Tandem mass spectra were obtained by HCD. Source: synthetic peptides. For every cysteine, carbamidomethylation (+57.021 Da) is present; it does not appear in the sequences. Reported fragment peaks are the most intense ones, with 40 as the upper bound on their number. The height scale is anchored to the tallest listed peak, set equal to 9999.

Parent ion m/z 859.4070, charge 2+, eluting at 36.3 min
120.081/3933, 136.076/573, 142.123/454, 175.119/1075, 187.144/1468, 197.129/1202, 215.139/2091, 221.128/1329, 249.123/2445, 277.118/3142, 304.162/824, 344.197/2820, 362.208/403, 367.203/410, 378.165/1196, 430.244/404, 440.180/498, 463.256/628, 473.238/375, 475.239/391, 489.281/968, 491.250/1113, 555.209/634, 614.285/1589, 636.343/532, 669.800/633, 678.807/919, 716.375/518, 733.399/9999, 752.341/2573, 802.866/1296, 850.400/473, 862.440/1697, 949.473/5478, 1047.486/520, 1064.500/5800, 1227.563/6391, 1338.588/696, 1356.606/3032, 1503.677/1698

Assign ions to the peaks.
175.119	y1 +R
304.162	y2 +E
489.281	y4 +GK
636.343	y5 +F
733.399	y6 +P
862.440	y7 +E
949.473	y8 +S
475.239	y8^2
1064.500	y9 +D
1227.563	y10 +Y
614.285	y10^2
1356.606	y11 +E
678.807	y11^2
1503.677	y12 +F
752.341	y12^2
802.866	y13^2 +T
215.139	b2 +LT
362.208	b3 +F
491.250	b4 +E
716.375	y6-NH3
1338.588	y11-H2O
669.800	y11-H2O^2
197.129	b2-H2O
344.197	b3-H2O
473.238	b4-H2O
187.144	a2
463.256	a4
850.400	precursor-H2O^2
221.128	int. TF-CO
249.123	int. TF
277.118	int. FE
378.165	int. TFE
430.244	int. PFGK
440.180	int. FEY
555.209	int. FEYD
120.081	imm F
136.076	imm Y

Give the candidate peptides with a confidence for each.
1. LTFEYDSEPFGKER | 0.99

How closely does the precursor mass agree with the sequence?
The error is 0.0 ppm, given a calculated m/z of 859.4070.

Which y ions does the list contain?
y1, y2, y4, y5, y6, y7, y8, y9, y10, y11, y12 and y13.